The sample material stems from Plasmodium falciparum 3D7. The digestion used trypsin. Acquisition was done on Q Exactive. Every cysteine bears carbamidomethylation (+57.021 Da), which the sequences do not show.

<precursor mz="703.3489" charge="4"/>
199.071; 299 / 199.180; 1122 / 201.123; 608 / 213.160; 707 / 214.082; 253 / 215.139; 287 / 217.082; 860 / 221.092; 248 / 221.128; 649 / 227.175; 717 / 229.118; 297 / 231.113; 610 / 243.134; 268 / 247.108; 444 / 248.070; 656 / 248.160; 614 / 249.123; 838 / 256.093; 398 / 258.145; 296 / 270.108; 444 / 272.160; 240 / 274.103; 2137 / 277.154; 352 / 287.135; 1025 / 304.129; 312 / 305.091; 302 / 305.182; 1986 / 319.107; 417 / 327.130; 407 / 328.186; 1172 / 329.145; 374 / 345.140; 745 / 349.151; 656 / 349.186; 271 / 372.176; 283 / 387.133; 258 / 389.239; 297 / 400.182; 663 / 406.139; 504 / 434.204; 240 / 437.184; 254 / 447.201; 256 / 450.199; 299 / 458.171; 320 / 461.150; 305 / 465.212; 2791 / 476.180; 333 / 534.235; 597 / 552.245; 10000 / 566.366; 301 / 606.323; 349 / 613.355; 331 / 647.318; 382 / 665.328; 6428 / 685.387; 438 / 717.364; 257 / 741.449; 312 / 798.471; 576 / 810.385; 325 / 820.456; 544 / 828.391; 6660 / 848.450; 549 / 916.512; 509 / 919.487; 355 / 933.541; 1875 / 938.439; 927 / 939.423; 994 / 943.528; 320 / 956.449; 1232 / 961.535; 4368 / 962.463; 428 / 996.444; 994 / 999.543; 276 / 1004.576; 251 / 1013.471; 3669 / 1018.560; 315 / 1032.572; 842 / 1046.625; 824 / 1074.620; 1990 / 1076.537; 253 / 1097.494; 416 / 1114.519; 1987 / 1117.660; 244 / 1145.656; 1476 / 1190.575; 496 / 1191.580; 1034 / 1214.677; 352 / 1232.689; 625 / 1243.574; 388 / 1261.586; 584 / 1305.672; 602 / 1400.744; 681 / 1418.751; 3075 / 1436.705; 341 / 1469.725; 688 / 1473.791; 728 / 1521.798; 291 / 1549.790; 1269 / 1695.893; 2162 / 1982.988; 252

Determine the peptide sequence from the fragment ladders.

Given a precursor m/z of 703.3489 and a charge of 4+, the neutral mass equals 2809.366 Da.

y ladder from the C-terminus, baseline water + proton = 19.018:
y2 248.160: +229.142 = perhaps K + T (order unknown)
y3 305.182: +57.022 = G
y4 465.212: +160.030 = C(+57.02)
y5 552.245: +87.033 = S
y6 665.328: +113.083 = L/I
y7 828.391: +163.063 = Y
y8 956.449: +128.058 = Q
y9 1013.471: +57.022 = G
y10 1114.519: +101.048 = T
y11 1261.586: +147.067 = F
Whole peptide (MH+) minus the last y ion: 1548.79 = an open gap

b ladder (N-terminus first), start = proton (1.007):
b2 221.092: +220.085 = perhaps G + Y (order unknown)
b3 349.186: +128.094 = K
b5 606.323: +257.137 = perhaps E + K, or R + T (order unknown)
b7 848.450: +242.127 = perhaps E + L/I, or K + N (order unknown)
b8 961.535: +113.085 = L/I
b9 1074.620: +113.085 = L/I
b10 1145.656: +71.036 = A
b11 1232.689: +87.033 = S
b ion 1418.751: +186.062 = perhaps W, or A + D, or E + G (order unknown)
b ion 1549.790: +131.039 = M
b ion 1982.988: +433.198 = an open gap

From these steps alone: [220.085 Da]K[257.137 Da][242.127 Da]LLAS[186.062 Da]MFTGQYLSCG[229.142 Da]. Leu and Ile weigh the same, so both are written L.

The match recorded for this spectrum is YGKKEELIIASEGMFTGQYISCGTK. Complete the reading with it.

YG accounts for the 220.085 gap (calc. 220.085).
KE accounts for the 257.137 gap (calc. 257.138).
EL accounts for the 242.127 gap (calc. 242.127).
EG accounts for the 186.062 gap (calc. 186.064).
TK accounts for the 229.142 gap (calc. 229.143).
Total: 2809.367 Da calculated, 2809.366 Da from the precursor.

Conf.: very strong, 99%
Peak assignments:
552.245 → y5
828.391 → y7
665.328 → y6
961.535 → b8
1013.471 → y9
1418.751 → b13
465.212 → y4
274.103 → internal SEG
1074.620 → b9
1114.519 → y10
305.182 → y3
933.541 → a8
1145.656 → b10
1549.790 → b14
956.449 → y8
199.180 → internal LI-CO
287.135 → internal TGQ
996.444 → y9-NH3
939.423 → y8-NH3
938.439 → y8-H2O
217.082 → internal SE
249.123 → internal FT
1046.625 → a9
345.140 → internal ASEG
227.175 → internal LI
1400.744 → b13-H2O
248.070 → internal SC
349.151 → internal GQY
221.128 → internal FT-CO
1232.689 → b11
248.160 → y2
231.113 → internal FT-H2O
201.123 → internal IS
534.235 → y5-H2O
1261.586 → y11
848.450 → b7
820.456 → a7
406.139 → internal SCGT
319.107 → internal CGT
1097.494 → y10-NH3
256.093 → internal SEG-H2O
1243.574 → y11-H2O
647.318 → y6-H2O
277.154 → internal YI
1214.677 → b11-H2O
606.323 → b5
810.385 → y7-H2O
943.528 → b8-H2O
305.091 → internal SCG
199.071 → internal SE-H2O
450.199 → internal TGQY
258.145 → internal KE
1521.798 → a14
215.139 → internal EL-CO
372.176 → internal EEL
349.186 → b3
243.134 → internal EL
447.201 → y4-H2O
437.184 → internal GMFT
1982.988 → b18
221.092 → b2
1117.660 → a10
272.160 → internal IAS
434.204 → internal FTGQ